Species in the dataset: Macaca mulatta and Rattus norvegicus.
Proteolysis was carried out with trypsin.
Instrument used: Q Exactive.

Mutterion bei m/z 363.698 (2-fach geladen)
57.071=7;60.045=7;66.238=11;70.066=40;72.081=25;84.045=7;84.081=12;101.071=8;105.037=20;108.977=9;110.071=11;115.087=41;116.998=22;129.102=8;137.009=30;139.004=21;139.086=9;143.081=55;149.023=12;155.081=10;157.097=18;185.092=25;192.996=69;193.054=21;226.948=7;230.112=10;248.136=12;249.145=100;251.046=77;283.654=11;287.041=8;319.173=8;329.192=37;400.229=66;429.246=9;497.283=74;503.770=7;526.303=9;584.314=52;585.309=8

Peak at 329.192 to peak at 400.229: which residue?
The match is alanine (A): gap 71.037, residue mass 71.037.

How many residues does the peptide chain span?
Length: 8 residues.

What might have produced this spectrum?
AASPAGPR
Assignment confidence: 0.90

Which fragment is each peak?
249.15  y5^2+
497.28  y5
400.23  y4
143.08  b2
584.31  y6
115.09  a2
70.07  P immonium
329.19  y3
185.09  internal SP
157.10  internal SP-CO
283.65  y6-H2O^2+
230.11  b3
155.08  internal GP
319.17  y7-H2O^2+
60.05  S immonium

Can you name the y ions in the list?
y3, y4, y5 and y6.